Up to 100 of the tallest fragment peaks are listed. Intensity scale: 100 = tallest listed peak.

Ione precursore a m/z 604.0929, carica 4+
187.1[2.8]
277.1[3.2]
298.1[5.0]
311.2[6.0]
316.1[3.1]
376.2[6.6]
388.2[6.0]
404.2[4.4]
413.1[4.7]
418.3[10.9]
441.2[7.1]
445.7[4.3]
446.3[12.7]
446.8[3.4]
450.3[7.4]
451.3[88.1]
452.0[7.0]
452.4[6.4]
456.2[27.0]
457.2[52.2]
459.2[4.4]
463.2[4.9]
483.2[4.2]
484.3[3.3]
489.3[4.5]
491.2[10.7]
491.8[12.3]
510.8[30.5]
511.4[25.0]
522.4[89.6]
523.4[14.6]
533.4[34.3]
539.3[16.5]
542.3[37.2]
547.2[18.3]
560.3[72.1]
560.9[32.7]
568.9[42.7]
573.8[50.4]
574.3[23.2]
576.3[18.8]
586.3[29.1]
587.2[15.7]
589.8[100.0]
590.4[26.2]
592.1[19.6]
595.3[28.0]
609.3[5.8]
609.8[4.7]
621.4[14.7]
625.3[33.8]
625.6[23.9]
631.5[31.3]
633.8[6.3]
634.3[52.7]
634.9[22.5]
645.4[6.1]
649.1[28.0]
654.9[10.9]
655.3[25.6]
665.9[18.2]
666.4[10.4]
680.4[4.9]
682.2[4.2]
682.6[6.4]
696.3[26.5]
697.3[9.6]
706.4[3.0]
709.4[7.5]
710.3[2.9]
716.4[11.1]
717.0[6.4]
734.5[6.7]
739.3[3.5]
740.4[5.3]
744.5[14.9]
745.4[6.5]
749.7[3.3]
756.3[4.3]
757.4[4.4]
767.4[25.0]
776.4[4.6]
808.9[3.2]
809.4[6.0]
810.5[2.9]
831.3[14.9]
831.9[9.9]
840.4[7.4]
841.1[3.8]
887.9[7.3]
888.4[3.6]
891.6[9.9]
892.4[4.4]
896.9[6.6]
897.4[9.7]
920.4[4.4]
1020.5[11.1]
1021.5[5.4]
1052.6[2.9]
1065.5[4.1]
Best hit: [TMTpro]-SGIFSGETLAPDAELVAK[TMTpro], 90%
Mods: a TMTpro tag on the N-terminus and a TMTpro tag on K18; Monoisotopic mass: 2412.3397 Da; Mass error: +1.1 ppm; Explained intensity: 32%; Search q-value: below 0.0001; Source protein: Carbamoyl phosphate synthase small chain (carA, A0A291Q454); Location: 138-155; Species: Streptomyces formicae; Order taken from the database: S1-F4, G6-T8, L9-A10, P11-E14
Matched peaks:
y1: 451.3
y2: 522.4
y2 M+1: 523.4
y8 2+: 573.8
b9-H2O 2+: 589.8
y3: 621.4
b10-H2O 2+: 625.3
b10 2+: 634.3
y10 2+: 665.9
b4: 709.4
b4 M+1: 710.3
y11 2+ or y4-H2O: 716.4
y4: 734.5
y13 2+: 809.4
b15 2+: 897.4
b8-H2O: 1065.5

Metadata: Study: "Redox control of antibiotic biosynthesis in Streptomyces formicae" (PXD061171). This sample is of Streptomyces formicae origin. The sample: material: whole-cell biomass; medium: SFM agar; time: 5 days growth. Enzymatic digestion was performed using trypsin. Spectra were acquired by CID fragmentation; the instrument was Orbitrap Eclipse. Fragment tolerance: 0.5 m/z.